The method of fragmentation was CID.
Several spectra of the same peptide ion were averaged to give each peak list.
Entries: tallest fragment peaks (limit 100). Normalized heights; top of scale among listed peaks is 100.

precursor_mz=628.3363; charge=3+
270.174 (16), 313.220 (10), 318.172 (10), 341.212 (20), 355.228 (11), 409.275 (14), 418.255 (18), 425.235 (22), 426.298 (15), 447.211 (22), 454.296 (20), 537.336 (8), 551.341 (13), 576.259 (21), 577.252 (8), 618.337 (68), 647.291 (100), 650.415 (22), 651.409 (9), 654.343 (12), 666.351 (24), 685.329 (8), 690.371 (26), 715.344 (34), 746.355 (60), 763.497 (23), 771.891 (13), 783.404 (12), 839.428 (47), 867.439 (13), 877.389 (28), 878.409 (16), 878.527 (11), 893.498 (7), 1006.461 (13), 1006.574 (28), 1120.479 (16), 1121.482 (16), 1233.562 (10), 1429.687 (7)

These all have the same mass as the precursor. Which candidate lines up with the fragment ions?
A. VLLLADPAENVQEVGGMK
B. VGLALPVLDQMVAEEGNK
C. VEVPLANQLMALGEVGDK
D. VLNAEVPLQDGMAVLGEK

B, namely VGLALPVLDQMVAEEGNK. Match counts for b and y ions: 0 for A, 19 for B, 1 for C and 0 for D.

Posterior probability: 0.99
Annotation:
- 270.174: b3
- 313.220: a4
- 318.172: y3
- 341.212: b4
- 355.228: int(GLAL)
- 425.235: int(PVLD)
- 426.298: a5
- 447.211: y4
- 454.296: b5
- 551.341: b6
- 576.259: y5
- 647.291: y6
- 650.415: b7
- 651.409: b7 isotope
- 715.344: y13(2+)
- 746.355: y7
- 763.497: b8
- 771.891: y14(2+)
- 877.389: y8
- 878.527: b9
- 1006.574: b10
- 1120.479: y10
- 1121.482: y10 isotope
- 1233.562: y11
- 1429.687: y13